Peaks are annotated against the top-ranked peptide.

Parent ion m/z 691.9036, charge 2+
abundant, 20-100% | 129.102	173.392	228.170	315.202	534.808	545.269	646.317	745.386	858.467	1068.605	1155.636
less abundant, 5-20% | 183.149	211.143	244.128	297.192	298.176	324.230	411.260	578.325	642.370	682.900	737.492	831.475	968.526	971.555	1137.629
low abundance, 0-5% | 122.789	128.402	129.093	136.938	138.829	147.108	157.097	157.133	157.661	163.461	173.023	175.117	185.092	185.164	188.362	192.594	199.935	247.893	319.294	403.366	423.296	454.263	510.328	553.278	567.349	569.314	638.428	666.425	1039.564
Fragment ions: y1 (175.117); y5 (545.269); y6 (646.317); y7 (745.386); y8 (858.467); y9 (971.555); y10 (1068.605); y10++ (534.808); y11 (1155.636); y11++ (578.325); y12++ (642.370); b2 (228.170); b3 (315.202); b6 (638.428); b7 (737.492); y11-H2O (1137.629); y11-H2O++ (569.314); b2-NH3 (211.143); b3-H2O (297.192); b3-NH3 (298.176); b8-NH3++ (411.260); precursor-H2O++ (682.900); int(SP-CO) (157.097); int(SP) (185.092); int(PLL) (324.230); int(PLLV) (423.296)
Suggested sequence: VKSPLLVTPGSER
Estimated confidence: 99%
Theoretical neutral mass: 1381.7929 Da
Error: -0.2 ppm
Intensity explained: 78%
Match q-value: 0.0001
From protein: aconitate hydratase (acoA3, A0A0D8FRU2)
Protein positions: 388-400
Organism: Ferrimicrobium acidiphilum

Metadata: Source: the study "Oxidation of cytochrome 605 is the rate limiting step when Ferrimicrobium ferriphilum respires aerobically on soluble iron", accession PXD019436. The sample material stems from Ferrimicrobium acidiphilum DSM 19497. Experimental condition: run type: fraction series; strain: DSM 19497; material: cells; fraction: basic reverse phase fraction 10. Enzyme: trypsin. Mass spectrometer Orbitrap Fusion, fragmentation HCD.